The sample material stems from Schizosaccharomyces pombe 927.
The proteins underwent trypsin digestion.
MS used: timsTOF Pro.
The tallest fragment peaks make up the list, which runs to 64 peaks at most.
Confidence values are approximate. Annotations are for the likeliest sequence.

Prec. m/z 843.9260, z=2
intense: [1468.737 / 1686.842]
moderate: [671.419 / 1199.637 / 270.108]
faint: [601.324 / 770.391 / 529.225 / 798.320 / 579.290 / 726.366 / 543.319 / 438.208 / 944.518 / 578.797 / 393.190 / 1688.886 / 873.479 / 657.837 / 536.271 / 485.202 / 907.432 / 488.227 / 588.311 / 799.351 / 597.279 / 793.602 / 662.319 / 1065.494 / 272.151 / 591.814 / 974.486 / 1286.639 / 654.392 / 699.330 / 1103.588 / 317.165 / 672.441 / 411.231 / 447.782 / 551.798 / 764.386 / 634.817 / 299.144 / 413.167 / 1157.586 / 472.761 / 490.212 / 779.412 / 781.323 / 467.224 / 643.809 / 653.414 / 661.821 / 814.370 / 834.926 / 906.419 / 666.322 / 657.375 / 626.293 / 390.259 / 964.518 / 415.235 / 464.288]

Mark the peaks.
1468.737 (y(15)), 1686.842 (p), 671.419 (y(6)), 1199.637 (y(12)), 270.108 (PGD internal), 770.391 (y(16)++), 529.225 (PASASD internal), 726.366 (y(15)-NH3++), 944.518 (y(9)), 873.479 (y(8)), 657.837 (y(13)++), 591.814 (y(12)-NH3++), 654.392 (y(6)-NH3), 551.798 (y(11)++), 472.761 (y(9)++), 653.414 (y(6)-H2O), 814.370 (b(9)), 834.926 (p-H2O++)

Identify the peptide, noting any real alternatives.
  FAPGDPASASDPIASRK (0.99)

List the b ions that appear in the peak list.
b9.

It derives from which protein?
Probable proline dehydrogenase, mitochondrial (SPCC70.03c, O74524), residues 367 to 383.

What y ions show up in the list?
y6, y8, y9, y11, y12, y13, y15 and y16.